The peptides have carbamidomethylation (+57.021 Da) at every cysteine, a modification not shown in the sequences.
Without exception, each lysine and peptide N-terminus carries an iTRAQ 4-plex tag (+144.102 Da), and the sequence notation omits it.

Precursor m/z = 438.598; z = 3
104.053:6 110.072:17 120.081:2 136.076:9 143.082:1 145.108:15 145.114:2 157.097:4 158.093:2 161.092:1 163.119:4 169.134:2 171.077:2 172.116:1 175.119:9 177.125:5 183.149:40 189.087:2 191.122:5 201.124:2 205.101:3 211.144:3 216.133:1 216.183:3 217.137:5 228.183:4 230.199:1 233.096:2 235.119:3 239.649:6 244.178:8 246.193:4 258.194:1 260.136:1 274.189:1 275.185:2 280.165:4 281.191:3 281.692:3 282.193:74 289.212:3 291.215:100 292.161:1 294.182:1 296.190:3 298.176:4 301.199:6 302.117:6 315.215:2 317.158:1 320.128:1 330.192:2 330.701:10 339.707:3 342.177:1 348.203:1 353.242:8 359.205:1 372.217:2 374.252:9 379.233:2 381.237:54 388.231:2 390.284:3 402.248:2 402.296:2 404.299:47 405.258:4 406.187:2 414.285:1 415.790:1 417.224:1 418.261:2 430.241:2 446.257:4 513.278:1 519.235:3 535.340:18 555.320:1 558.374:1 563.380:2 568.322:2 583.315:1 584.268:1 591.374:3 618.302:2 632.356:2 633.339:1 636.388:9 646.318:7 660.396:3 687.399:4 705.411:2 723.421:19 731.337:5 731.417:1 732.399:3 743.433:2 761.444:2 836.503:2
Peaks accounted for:
291.215: y1 +K
404.299: y2 +I
535.340: y3 +M
636.388: y4 +T
723.421: y5 +S
836.503: y6 +I
244.178: b1 +V
381.237: b2 +H
191.122: b2++
239.649: b3++ +P
591.374: b4 +I
296.190: b4++
339.707: b5++ +S
274.189: y1-NH3
705.411: y5-H2O
660.396: b5-H2O
330.701: b5-H2O++
761.444: b6-H2O
216.183: a1
353.242: a2
563.380: a4
161.092: internal-ST-CO
171.077: internal-ST-H2O
183.149: internal-PI-CO
189.087: internal-ST
201.124: internal-IS
205.101: internal-TM-CO
211.144: internal-PI
233.096: internal-TM
235.119: internal-HP
280.165: internal-PIS-H2O
298.176: internal-PIS
302.117: internal-STM-H2O
320.128: internal-STM
348.203: internal-HPI
104.053: Imm-M
110.072: Imm-H
145.108: intact tag
Best candidate: VHPISTMIK
Match confidence: 99%
Explained intensity: 64%; Bond coverage: 8 of 8; Protein: L-lactate dehydrogenase A chain (Ldha, P06151); Order taken from the database: none

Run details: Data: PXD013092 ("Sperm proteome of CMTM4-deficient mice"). Sample organism: Mus musculus. Recorded for this sample: material: sperm; itraq mix: Cmtm4 knockout and wild type. Proteins were cut into peptides with trypsin. Note that the instrument was Q Exactive.